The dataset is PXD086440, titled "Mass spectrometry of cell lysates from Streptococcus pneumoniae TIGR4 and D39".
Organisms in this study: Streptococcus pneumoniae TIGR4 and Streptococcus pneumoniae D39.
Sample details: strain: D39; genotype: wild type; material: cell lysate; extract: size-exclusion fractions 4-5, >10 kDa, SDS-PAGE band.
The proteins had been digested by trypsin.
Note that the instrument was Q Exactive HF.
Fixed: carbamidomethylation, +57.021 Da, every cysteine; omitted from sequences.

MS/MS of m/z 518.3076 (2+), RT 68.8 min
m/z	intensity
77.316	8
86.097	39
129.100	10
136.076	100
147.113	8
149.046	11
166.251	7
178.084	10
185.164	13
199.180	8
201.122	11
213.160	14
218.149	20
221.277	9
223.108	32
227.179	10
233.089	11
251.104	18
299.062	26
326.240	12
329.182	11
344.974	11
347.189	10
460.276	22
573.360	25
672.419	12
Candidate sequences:
  YSLVILEAK (99%)
PTMs: none | Molecular formula: C49H82N10O14 | Calculated mass: 1034.6012 Da | Share of listed intensity explained: 74% | Cleavages seen: 6 of 8 | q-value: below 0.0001 | Protein's organism: Streptococcus pneumoniae | Order not fixed by the main ion series: Y1-S2, L3-V4
Assigned peaks:
77.316	8	?
86.097	39	immonium L/I
129.100	10	y1-H2O
136.076	100	immonium Y
147.113	8	y1
149.046	11	?
166.251	7	?
178.084	10	?
185.164	13	internal-LV-CO
199.180	8	?
201.122	11	y2-NH3
213.160	14	internal-LV
218.149	20	y2
221.277	9	?
223.108	32	a2
227.179	10	?
233.089	11	b2-H2O
251.104	18	b2
299.062	26	?
326.240	12	?
329.182	11	y3-H2O
344.974	11	?
347.189	10	y3
460.276	22	y4
573.360	25	y5
672.419	12	?